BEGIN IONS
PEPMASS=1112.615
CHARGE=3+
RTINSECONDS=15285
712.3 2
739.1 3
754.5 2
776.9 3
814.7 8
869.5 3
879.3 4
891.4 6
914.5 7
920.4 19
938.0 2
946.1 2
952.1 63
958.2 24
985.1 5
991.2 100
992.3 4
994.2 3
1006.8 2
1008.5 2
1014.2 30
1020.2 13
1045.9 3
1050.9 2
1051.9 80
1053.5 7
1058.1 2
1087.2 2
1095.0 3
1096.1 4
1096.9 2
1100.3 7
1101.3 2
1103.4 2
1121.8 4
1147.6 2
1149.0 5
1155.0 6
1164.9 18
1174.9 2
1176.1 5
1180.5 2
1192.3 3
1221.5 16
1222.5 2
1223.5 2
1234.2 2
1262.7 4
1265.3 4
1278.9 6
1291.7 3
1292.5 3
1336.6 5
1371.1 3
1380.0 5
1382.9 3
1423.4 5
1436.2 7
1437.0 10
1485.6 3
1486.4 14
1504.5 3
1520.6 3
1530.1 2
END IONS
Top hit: (tmt)-VQLLADPTGAFGK(tmt)ETDLLLDDSLVSLF
Confidence: 0.99
Mods: a TMT 6/10/11-plex tag on the N-terminus and a TMT 6/10/11-plex tag on K13; Formula: C147[13C]8H249N31[15N]2O47; Intensity explained: 24%; Bonds covered: 9 of 26; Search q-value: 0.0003; Organism: Rattus norvegicus; Measured neutral mass: 3334.823 Da; Peptide ends: one end was not made by the enzyme; Order taken from the database: Q2-A5, P7-T15, D21-F27
Fragment assignments: 1008.5 y9, 1121.8 y10, 1291.7 y22++, 1504.5 y26++, 754.5 b5, 869.5 b6, 994.2 b15++, 1051.9 b16++, 1164.9 b18++, 1221.5 b19++, 1278.9 b20++

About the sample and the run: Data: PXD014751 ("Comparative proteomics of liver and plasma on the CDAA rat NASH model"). organism=Rattus norvegicus. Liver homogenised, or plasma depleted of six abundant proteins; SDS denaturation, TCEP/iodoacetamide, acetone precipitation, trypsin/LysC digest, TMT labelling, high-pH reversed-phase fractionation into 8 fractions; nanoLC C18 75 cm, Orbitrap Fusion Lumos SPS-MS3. Experimental condition: strain: Han Wistar (RjHan:WI); time: 12 weeks on diet; diet: CDAA and CSAA animals mixed in one TMT plex. Digestion was done with trypsin. Note that the data were acquired on Orbitrap Fusion Lumos with CID fragmentation. Fragment m/z values are accurate only to about 0.5.